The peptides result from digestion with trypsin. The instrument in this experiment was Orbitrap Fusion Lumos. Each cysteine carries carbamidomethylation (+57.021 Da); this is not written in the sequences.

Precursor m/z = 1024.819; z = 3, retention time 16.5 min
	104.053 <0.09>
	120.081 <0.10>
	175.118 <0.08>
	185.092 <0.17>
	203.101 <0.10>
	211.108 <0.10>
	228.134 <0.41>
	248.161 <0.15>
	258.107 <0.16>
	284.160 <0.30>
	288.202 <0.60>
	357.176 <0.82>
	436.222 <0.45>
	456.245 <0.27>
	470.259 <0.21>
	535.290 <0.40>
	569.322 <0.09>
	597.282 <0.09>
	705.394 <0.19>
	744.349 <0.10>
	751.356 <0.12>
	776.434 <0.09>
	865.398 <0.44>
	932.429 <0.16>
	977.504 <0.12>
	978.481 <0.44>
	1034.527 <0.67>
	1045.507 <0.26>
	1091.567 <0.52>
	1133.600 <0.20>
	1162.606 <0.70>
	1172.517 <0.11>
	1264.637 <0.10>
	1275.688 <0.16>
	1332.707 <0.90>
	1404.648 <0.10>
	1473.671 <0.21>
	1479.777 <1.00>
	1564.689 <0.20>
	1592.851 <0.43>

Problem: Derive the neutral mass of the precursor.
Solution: With 1.00728 as the proton mass, (m/z − 1.00728) × 3 = 3071.435 Da.

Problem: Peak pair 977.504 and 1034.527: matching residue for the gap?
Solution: For a gap of 57.023, the match is glycine (G), with residue mass 57.021.

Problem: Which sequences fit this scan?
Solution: TTVFGMTGHLPDFCMLMVGSNAGIVGMTK
Confidence: confident

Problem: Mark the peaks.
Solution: 104.053 [immonium M], 120.081 [immonium F], 185.092 [b2-H2O], 203.101 [b2], 248.161 [y2], 284.160 [b3-H2O], 436.222 [y4], 535.290 [y5], 705.394 [y7], 776.434 [y8], 932.429 [b9], 977.504 [y10], 1034.527 [y11], 1045.507 [b10], 1133.600 [y12], 1264.637 [y13], 1404.648 [b13], 1564.689 [b14]

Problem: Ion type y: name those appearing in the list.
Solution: y2, y4, y5, y7, y8, y10, y11, y12 and y13.